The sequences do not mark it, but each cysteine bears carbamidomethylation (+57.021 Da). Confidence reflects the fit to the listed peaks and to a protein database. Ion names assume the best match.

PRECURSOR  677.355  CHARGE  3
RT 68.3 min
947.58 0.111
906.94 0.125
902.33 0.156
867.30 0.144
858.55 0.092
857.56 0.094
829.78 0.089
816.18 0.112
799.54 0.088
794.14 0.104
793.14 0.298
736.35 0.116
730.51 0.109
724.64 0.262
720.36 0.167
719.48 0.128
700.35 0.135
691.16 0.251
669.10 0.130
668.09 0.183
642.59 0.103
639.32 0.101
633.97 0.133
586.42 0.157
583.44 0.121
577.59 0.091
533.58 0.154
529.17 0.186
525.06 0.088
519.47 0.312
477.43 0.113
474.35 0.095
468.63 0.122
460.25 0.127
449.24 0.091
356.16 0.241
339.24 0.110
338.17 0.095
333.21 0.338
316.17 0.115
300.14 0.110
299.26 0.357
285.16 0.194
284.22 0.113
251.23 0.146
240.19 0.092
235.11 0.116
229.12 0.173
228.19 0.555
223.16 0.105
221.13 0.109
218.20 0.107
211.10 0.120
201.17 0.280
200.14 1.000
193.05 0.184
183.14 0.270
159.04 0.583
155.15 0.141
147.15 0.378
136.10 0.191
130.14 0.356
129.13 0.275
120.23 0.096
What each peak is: imm. F at 120.23 | y1-H2O+ at 129.13 | y1-NH3+ at 130.14 | y1+ at 147.15 | imm. W at 159.04 | a2+ at 200.14 | b2-NH3+ at 211.10 | b2+ at 228.19 | b3+ at 299.26 | y2-NH3+ at 316.17 | y2+ at 333.21 | b9++ at 474.35 | y3+ at 519.47 | b5+ at 583.44 | y11++ at 668.09 | y5+ at 719.48 | y12++ at 724.64 | y13++ at 793.14 | y15++ at 902.33 | b9+ at 947.58
What it could be: {"NLAFHLGGHINHSIWWK": "probable, 90%", "NLAFHLGGHVNHTIWWK": "unlikely, 5%"}
Different peptides fit this precursor.
Modified residues: none | Calculated monoisotopic mass: 2029.0435 Da | Intensity explained: 49% | Cleavages seen: 10 of 16 | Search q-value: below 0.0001 | Species: Mycolicibacterium smegmatis | Measured neutral mass: 2029.043 Da

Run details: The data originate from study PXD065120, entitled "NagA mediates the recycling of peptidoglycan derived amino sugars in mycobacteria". The sample comes from Mycolicibacterium smegmatis. Sample conditions: material: whole cells; medium: Middlebrook 7H9; time: mid-exponential phase (OD600 0.8); genotype: wild type. The peptides result from digestion with trypsin. Recorded on Orbitrap Fusion. Fragments were measured at unit resolution, so match them within 0.5 m/z.